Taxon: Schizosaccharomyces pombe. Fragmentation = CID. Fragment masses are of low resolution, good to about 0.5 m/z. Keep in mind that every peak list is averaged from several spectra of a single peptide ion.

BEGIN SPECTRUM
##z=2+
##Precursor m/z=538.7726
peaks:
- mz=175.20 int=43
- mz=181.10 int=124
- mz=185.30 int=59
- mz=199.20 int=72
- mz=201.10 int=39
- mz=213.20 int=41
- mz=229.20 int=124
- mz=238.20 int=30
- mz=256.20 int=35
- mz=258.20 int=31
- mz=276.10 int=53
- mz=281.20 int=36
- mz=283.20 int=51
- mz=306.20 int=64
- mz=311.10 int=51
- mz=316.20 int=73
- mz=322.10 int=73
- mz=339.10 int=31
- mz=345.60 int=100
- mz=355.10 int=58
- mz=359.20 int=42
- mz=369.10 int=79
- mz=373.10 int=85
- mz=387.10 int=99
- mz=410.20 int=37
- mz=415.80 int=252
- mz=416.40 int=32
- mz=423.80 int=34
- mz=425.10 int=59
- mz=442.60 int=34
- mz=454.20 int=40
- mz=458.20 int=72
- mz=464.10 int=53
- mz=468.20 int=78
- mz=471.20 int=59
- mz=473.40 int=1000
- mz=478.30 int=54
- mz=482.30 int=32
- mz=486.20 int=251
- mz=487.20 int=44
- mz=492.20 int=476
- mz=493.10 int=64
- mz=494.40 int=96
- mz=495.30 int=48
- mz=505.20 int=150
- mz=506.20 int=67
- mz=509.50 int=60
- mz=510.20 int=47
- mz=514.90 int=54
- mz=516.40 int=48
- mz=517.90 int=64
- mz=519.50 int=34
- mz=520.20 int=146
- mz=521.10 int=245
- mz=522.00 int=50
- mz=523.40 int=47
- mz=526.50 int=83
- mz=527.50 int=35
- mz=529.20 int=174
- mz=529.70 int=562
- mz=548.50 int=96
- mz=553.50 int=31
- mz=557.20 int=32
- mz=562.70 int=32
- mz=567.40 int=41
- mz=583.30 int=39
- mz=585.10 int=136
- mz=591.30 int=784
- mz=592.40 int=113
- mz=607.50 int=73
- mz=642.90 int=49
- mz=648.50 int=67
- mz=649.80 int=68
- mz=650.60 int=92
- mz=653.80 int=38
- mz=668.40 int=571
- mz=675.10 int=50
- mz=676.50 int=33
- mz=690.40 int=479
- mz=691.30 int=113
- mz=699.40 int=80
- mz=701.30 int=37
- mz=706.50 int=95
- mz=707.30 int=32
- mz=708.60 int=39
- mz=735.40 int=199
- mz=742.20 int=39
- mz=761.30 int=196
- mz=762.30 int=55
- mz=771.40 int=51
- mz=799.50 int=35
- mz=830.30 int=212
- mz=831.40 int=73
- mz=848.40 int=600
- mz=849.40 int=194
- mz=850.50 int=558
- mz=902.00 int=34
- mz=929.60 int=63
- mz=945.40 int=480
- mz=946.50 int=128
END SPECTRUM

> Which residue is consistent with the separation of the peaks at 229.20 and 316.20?
It works out to 87.00, which fits serine (S) (residue mass 87.03).

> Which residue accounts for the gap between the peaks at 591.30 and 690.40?
Spacing 99.10 -> valine (V), residue mass 99.07.

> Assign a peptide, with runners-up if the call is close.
{"MPSAVVWMR": "99%"}

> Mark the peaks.
- 175.20: y1
- 306.20: y2
- 492.20: y3
- 591.30: y4
- 690.40: y5
- 345.60: y5++
- 761.30: y6
- 848.40: y7
- 945.40: y8
- 473.40: y8++
- 229.20: b2
- 316.20: b3
- 387.10: b4
- 486.20: b5
- 585.10: b6
- 771.40: b7
- 830.30: y7-H2O
- 415.80: y7-H2O++
- 369.10: b4-H2O
- 468.20: b5-H2O
- 201.10: a2
- 529.70: prec-H2O++
- 487.20: b5 M+1
- 493.10: y3 M+1
- 592.40: y4 M+1
- 691.30: y5 M+1
- 762.30: y6 M+1
- 849.40: y7 M+1
- 946.50: y8 M+1

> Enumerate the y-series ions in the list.
y1, y2, y3, y4, y5, y6, y7 and y8.